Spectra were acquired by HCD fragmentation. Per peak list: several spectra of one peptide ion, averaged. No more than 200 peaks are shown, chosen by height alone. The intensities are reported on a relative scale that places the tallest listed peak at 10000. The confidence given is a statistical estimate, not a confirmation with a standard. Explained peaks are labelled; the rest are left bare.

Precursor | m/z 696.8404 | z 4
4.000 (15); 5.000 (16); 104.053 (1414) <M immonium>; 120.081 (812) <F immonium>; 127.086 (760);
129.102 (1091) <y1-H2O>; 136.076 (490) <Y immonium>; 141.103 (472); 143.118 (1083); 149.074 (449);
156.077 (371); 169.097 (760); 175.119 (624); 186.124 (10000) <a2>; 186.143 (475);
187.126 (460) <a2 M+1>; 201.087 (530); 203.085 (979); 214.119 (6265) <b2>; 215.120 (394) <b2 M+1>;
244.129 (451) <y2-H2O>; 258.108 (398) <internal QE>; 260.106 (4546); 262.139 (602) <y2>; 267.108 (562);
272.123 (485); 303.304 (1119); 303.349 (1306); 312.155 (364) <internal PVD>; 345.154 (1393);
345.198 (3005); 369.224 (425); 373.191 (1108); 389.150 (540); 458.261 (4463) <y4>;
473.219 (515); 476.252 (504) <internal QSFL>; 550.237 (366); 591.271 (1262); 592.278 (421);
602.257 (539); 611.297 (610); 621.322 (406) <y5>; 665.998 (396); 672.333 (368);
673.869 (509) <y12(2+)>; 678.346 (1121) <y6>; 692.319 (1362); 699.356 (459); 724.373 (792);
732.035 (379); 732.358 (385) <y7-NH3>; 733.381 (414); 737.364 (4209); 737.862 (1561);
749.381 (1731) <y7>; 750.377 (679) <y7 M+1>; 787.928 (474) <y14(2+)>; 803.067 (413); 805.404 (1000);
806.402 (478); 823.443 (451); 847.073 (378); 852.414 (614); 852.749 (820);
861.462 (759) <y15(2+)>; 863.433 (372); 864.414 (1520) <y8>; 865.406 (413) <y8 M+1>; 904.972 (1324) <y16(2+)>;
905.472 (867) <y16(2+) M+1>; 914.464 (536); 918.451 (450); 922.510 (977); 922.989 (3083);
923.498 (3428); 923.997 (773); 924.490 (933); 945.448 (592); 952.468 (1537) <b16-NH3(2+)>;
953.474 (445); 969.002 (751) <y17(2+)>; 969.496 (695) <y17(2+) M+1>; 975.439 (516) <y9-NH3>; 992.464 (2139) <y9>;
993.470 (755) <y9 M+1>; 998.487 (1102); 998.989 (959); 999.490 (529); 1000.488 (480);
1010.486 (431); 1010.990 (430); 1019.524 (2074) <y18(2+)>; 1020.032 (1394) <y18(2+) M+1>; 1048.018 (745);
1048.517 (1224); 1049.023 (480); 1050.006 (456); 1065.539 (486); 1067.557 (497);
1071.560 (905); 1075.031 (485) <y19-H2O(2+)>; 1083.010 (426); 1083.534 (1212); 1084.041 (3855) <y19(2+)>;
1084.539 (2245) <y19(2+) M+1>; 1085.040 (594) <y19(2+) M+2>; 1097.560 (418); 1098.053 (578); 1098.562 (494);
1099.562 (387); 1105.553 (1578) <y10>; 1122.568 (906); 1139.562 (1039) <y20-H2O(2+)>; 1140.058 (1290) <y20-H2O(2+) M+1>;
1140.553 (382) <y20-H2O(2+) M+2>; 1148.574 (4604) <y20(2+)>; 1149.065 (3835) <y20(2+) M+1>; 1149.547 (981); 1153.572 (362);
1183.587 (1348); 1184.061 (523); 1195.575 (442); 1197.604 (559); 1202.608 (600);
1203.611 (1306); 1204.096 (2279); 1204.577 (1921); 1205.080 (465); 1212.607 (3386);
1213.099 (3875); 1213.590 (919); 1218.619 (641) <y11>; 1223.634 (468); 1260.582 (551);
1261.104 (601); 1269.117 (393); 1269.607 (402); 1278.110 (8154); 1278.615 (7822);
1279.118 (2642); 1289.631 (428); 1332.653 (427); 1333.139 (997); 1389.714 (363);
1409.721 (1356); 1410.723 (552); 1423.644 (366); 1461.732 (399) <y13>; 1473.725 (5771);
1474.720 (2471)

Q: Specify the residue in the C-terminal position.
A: K (lysine).

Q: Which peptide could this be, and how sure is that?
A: NVM(+15.99)QEETQSFLDKLIQDAGYPVDK (prob. 0.99)

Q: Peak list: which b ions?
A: b2.

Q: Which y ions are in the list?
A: y2, y4, y5, y6, y7, y8, y9, y10, y11, y12, y13, y14, y15, y16, y17, y18, y19 and y20.